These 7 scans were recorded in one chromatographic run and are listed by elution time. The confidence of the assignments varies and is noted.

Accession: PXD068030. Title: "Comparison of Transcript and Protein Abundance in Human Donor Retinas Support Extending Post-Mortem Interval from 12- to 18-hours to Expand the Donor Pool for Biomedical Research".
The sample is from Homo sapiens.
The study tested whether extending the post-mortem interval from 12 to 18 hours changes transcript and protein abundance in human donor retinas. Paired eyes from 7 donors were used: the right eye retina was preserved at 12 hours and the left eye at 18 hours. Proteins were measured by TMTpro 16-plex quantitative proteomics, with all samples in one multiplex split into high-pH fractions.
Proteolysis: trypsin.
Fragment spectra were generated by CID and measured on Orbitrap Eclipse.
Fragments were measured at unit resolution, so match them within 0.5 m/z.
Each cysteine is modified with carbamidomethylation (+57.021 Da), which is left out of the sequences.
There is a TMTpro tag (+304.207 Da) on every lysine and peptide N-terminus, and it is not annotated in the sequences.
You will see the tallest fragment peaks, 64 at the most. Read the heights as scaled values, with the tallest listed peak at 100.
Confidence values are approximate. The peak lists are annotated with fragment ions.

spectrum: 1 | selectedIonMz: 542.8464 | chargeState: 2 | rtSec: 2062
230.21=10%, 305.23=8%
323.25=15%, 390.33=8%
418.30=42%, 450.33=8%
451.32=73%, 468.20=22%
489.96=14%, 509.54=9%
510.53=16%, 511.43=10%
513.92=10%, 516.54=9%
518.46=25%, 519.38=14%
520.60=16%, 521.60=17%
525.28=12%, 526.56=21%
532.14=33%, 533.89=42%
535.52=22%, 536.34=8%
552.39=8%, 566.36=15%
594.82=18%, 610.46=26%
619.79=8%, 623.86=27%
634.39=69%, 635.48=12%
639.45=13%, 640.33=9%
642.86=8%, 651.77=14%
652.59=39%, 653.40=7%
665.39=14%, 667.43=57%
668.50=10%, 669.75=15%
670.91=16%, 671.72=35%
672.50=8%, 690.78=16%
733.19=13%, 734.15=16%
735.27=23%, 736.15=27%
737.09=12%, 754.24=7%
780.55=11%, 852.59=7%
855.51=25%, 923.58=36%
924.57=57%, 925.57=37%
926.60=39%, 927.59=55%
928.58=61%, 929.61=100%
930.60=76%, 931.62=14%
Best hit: unidentified

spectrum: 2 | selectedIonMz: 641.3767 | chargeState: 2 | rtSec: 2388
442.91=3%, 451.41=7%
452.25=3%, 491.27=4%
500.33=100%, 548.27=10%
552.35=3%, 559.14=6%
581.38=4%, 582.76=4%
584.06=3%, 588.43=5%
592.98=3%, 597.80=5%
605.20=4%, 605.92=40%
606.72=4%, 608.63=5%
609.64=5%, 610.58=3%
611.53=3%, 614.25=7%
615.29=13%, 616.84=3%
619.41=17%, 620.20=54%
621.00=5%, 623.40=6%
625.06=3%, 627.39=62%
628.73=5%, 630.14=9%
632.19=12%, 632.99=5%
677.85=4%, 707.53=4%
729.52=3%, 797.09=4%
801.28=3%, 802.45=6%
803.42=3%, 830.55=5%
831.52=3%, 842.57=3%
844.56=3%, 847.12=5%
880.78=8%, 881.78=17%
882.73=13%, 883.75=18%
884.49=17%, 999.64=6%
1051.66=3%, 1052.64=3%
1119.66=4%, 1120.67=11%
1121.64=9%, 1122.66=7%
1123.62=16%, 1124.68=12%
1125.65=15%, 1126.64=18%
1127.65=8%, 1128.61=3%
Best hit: none found

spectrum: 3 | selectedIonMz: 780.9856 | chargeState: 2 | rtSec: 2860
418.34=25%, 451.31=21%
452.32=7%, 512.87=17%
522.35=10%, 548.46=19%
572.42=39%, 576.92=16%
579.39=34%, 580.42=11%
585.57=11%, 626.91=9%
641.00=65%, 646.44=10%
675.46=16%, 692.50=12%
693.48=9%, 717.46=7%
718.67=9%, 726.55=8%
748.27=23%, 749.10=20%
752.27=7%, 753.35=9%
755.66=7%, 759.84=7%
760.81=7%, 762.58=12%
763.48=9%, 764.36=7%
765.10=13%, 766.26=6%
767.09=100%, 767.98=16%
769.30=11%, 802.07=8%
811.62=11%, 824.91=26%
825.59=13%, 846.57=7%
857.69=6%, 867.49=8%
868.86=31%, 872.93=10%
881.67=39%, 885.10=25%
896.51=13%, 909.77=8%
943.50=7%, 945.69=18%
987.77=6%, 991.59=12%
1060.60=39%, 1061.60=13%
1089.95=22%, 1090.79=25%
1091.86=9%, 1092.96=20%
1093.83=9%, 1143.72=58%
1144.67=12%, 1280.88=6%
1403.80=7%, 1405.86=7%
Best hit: no peptide assigned

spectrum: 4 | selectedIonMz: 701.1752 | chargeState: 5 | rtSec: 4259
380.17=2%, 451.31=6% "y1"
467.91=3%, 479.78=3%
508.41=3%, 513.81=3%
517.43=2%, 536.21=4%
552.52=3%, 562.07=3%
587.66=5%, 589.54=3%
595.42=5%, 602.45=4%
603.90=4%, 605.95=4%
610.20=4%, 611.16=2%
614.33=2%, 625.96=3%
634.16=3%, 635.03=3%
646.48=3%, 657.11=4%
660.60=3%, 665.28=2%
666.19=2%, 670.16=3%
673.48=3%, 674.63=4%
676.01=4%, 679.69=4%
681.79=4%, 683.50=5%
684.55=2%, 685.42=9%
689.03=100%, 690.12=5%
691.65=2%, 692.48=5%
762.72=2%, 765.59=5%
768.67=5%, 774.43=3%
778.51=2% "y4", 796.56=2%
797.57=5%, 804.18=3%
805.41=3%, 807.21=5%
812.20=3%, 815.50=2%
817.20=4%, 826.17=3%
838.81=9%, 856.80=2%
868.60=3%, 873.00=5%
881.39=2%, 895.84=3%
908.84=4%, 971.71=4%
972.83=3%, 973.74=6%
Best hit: NNASHVVYPVPGNLEEEEWVRPVMK (confidence 0.90)

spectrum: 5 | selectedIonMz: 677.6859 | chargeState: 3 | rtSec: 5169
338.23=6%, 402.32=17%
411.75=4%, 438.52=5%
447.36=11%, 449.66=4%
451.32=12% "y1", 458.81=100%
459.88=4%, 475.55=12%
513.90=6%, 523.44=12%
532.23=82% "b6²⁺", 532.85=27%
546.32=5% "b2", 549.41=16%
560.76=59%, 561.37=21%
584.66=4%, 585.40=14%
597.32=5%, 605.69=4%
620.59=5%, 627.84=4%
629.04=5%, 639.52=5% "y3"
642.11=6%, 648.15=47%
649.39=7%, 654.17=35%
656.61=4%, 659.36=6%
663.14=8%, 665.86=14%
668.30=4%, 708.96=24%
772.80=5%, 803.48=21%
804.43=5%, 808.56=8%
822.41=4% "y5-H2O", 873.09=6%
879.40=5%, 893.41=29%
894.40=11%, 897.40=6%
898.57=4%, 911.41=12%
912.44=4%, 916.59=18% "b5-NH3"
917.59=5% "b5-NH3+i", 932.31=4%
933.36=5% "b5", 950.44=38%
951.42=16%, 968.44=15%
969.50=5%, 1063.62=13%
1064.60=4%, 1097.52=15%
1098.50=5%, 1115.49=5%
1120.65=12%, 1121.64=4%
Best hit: LQEEEEESNTSK (confidence 0.40)

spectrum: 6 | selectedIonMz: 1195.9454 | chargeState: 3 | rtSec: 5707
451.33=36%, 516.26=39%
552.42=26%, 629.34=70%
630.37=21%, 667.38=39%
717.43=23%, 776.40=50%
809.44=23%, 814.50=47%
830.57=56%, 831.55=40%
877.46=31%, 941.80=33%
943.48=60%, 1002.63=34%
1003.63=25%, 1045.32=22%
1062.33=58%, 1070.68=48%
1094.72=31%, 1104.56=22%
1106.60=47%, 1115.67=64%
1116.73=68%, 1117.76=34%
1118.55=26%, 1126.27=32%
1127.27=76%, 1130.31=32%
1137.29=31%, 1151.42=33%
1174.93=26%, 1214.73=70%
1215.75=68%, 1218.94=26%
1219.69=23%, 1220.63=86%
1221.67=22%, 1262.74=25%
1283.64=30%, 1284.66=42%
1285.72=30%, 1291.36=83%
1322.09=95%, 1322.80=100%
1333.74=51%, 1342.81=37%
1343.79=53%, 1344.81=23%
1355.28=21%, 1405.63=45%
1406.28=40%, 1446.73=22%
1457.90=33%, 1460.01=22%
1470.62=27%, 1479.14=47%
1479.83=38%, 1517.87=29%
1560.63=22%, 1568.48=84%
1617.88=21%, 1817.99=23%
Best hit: no peptide assigned

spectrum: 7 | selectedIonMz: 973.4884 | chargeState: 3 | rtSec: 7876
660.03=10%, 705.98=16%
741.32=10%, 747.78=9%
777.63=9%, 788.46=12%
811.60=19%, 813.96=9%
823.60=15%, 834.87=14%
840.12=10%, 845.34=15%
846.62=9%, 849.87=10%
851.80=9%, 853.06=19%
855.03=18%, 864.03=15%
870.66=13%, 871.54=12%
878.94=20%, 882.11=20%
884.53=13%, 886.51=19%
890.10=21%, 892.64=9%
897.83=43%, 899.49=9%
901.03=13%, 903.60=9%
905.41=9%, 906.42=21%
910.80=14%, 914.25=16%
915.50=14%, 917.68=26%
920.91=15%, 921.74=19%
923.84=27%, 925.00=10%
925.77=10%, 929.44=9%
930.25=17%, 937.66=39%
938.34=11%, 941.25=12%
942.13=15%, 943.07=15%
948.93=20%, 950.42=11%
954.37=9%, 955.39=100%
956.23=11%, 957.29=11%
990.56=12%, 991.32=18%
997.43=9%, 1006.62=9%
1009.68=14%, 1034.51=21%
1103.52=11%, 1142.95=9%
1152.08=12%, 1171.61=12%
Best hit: unidentified